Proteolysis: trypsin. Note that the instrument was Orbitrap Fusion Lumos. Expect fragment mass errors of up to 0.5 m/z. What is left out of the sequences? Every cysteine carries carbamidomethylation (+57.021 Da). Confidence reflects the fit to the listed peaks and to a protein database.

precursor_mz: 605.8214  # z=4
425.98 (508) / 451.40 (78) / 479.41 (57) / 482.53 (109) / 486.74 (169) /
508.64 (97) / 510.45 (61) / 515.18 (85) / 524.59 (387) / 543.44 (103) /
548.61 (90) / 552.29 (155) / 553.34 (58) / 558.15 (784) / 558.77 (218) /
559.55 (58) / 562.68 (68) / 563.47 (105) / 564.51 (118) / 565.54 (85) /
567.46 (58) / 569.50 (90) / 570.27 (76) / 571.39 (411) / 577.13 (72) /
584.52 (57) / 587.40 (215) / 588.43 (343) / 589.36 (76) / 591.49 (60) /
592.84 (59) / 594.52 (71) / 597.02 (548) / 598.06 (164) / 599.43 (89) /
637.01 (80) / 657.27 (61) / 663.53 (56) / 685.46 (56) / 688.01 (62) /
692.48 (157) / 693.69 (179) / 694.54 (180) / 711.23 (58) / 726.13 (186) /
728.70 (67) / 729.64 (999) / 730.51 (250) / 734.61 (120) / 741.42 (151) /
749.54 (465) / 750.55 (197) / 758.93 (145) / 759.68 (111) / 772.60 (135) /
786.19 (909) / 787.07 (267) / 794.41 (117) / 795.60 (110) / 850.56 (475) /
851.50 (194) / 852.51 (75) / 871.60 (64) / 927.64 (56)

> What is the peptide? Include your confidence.
#1 EFRGQHFILEEAITGDFALVK, probability 0.99

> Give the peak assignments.
692.48 → y6
749.54 → y7
850.56 → y8
425.98 → y8++
482.53 → y9++
729.64 → b12++
786.19 → b13++
524.59 → b13+++
558.15 → b14+++
750.55 → y7 M+1
851.50 → y8 M+1

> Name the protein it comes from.
Succinyl-CoA:3-ketoacid coenzyme A transferase 1, mitochondrial (Oxct1, B2GV06), residues 191 to 211.

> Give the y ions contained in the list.
y6, y7, y8 and y9.